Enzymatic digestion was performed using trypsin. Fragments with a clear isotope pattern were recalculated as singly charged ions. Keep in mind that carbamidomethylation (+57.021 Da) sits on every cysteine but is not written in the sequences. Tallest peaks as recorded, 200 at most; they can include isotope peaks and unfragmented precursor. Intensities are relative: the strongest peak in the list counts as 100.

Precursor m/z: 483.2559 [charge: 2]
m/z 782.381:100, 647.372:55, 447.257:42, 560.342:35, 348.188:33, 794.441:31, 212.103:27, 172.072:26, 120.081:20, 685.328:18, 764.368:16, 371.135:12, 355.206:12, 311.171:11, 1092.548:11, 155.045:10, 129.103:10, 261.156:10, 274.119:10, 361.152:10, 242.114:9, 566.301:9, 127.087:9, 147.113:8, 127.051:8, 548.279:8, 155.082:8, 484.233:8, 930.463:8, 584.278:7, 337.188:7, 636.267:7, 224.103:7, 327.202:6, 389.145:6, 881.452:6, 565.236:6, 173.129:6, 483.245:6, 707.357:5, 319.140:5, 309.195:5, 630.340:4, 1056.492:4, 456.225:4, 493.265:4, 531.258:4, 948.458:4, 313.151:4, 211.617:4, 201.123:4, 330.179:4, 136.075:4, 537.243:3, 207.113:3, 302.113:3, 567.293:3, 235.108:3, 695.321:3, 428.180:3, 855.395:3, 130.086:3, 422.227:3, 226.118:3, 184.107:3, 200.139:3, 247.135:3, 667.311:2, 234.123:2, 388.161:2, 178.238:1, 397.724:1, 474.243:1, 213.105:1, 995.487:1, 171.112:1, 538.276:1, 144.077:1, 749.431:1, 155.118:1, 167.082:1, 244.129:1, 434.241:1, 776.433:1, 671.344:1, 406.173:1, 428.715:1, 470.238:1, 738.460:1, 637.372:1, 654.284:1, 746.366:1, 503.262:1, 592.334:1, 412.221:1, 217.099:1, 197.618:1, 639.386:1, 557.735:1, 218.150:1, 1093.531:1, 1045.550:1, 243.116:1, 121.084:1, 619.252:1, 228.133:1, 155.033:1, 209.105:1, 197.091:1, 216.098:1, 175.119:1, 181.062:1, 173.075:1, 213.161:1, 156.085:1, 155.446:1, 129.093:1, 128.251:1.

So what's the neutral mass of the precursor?
From (m/z − 1.00728) × 2 we get 964.497 Da.

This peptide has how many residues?
9 residues long.

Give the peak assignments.
* 147.113 = y(1) +K
* 261.156 = y(2) +N
* 348.188 = y(3) +S
* 447.257 = y(4) +V
* 560.342 = y(5) +I
* 647.372 = y(6) +S
* 794.441 = y(7) +F
* 397.724 = y(7)²⁺
* 172.072 = b(2) +GN
* 319.140 = b(3) +F
* 406.173 = b(4) +S
* 129.103 = y(1)-H2O
* 130.086 = y(1)-NH3
* 244.129 = y(2)-NH3
* 330.179 = y(3)-H2O
* 776.433 = y(7)-H2O
* 155.045 = b(2)-NH3
* 302.113 = b(3)-NH3
* 388.161 = b(4)-H2O
* 389.145 = b(4)-NH3
* 144.077 = a(2)
* 173.129 = internal SI-CO
* 201.123 = internal SI
* 207.113 = internal FS-CO
* 213.161 = internal IV
* 217.099 = internal FS-H2O
* 235.108 = internal FS
* 120.081 = imm F
* 121.084 = imm F+i
* 173.075 = b(2)+i

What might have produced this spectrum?
- GNFSIVSNK: firm, 99%

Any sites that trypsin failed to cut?
None.

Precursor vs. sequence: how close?
Since the calculated m/z is 483.2562, the error works out to -0.6 ppm.

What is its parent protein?
Phosphorylase b kinase regulatory subunit (LOC118263639, A0A9R0E977, Spodoptera frugiperda), residues 1023 to 1031; number of other genes with the same peptide: 1.